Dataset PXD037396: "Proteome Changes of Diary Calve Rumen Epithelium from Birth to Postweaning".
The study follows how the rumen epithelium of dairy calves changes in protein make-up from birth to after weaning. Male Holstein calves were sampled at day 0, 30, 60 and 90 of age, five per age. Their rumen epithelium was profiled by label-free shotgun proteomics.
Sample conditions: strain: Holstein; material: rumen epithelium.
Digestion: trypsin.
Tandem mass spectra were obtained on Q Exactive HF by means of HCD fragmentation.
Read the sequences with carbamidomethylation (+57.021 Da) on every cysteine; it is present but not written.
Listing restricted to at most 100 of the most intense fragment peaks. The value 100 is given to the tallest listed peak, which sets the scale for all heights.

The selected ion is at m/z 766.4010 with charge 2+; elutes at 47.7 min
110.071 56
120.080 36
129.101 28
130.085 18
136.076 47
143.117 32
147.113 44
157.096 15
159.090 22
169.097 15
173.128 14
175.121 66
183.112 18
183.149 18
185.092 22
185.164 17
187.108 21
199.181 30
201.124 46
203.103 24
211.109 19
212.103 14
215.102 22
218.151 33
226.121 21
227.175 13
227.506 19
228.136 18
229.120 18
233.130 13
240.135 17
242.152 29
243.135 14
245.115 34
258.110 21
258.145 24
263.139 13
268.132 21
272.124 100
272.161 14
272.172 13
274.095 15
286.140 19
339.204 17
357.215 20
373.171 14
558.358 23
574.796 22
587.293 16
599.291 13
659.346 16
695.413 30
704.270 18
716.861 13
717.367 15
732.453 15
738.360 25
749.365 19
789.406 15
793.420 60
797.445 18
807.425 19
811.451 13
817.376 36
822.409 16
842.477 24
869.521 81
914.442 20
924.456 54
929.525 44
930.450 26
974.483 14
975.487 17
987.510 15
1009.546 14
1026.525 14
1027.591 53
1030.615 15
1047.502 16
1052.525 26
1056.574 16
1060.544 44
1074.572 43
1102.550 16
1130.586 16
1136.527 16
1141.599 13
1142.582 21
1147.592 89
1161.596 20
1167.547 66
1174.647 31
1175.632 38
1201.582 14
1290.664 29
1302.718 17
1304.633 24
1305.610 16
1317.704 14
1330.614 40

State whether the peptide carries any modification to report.
No modifications to list.

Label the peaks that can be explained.
imm(H) (110.071); imm(F) (120.080); y1-H2O (129.101); y1-NH3 (130.085); y1 (147.113); a2 (187.108); y2-NH3 (201.124); b2 (215.102); y2 (218.151); internal-GIS-H2O (240.135); internal-GIS (258.145); b3 (272.124); internal-DGI (286.140); internal-DGIS (373.171); y5 (558.358); y12++ (659.346); y6 (695.413); y13++ (716.861); y13++ M+1 (717.367); y7 (842.477); y8 (929.525); y9 (1060.544); y10-NH3 (1130.586); y10 (1147.592); b11 (1201.582); y12 (1317.704)

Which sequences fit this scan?
VDGISMSFHNLLAK (0.99)

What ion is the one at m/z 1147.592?
Ion: y10. m/z: 1147.592. Corresponds to the last 10 residues (SMSFHNLLAK), charge 1+.

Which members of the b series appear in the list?
b2, b3 and b11.

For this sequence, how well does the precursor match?
From the calculated m/z, 766.4005, an error of +0.7 ppm follows.

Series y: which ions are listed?
y1, y2, y5, y6, y7, y8, y9, y10, y12 and y13.